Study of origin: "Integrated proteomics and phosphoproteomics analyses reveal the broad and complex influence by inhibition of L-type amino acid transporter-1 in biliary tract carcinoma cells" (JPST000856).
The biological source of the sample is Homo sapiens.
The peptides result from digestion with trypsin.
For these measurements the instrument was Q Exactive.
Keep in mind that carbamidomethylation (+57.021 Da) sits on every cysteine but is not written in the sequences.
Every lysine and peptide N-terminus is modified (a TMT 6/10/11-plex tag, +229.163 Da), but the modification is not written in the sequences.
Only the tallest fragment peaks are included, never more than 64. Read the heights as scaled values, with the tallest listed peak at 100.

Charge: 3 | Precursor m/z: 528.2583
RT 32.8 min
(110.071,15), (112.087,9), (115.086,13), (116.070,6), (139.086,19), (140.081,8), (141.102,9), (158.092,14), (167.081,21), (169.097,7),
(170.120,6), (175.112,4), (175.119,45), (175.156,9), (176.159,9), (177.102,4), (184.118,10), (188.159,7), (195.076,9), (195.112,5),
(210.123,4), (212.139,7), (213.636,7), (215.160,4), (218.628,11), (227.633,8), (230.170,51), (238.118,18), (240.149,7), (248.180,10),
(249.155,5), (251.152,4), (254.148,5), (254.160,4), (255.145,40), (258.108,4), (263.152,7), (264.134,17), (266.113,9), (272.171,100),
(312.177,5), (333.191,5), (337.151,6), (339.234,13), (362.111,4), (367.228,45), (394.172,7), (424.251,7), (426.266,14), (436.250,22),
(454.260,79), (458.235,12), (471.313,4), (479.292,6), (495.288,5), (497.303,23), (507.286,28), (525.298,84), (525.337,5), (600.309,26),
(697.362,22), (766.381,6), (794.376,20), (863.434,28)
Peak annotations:
110.071,imm(H)
112.087,imm(R-NH3)
141.102,int. AP-CO
158.092,y1-NH3
169.097,int. AP
175.119,y1
184.118,b1(2+)
195.112,int. PP
218.628,b2-H2O(2+)
227.633,b2(2+)
230.170,cleaved tag
254.148,b3-H2O(2+)
254.160,y2-H2O
255.145,y2-NH3
258.108,int. AGE
263.152,b3(2+)
272.171,y2
339.234,a1
362.111,int. PPS(ph)
367.228,b1
426.266,a2
436.250,b2-H2O
454.260,b2
458.235,y4
497.303,a3
507.286,b3-H2O
525.298,b3
600.309,y6
697.362,y7
766.381,y8-H3PO4
863.434,y9-H3PO4
Leading candidate: HSAPPS(ph)PAAGEPR (prob. 0.99)
PTMs: phosphorylation on S6
Formula: C62[13C]4H105N19[15N]O23P
Theoretical neutral mass: 1581.7504 Da
Error: +1.7 ppm
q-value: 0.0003
Protein's organism: Homo sapiens
Residues the ladder does not order: P4-S6, G10-E11